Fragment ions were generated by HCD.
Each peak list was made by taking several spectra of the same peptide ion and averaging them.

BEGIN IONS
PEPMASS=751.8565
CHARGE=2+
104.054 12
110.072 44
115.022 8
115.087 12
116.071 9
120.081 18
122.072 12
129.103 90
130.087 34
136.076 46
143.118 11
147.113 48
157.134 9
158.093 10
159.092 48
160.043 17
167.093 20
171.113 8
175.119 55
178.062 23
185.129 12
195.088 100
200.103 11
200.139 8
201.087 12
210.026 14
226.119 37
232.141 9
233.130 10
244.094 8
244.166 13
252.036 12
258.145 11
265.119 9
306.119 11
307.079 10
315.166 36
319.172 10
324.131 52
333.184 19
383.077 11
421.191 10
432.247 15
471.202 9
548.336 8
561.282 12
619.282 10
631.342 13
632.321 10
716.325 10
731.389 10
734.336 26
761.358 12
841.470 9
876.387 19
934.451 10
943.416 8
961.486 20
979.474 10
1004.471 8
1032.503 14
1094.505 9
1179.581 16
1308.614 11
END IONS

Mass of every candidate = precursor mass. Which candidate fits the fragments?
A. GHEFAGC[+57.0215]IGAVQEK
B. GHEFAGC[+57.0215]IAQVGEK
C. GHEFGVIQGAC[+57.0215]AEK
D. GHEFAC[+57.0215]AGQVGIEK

Best fit: B
How many b and y ions match? 9 for A, 12 for B, 7 for C and 8 for D.

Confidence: confident
Matched peaks: 110.072 -> Imm-H; 120.081 -> Imm-F; 129.103 -> y1-H2O; 130.087 -> y1-NH3; 147.113 -> y1; 157.134 -> internal IA-CO; 167.093 -> a2; 185.129 -> internal IA; 195.088 -> b2; 200.103 -> internal AQ; 258.145 -> y2-H2O; 306.119 -> b3-H2O; 315.166 -> y3-H2O; 324.131 -> b3; 333.184 -> y3; 432.247 -> y4; 471.202 -> b4; 631.342 -> y6; 943.416 -> b9; 961.486 -> y9; 1032.503 -> y10; 1179.581 -> y11; 1308.614 -> y12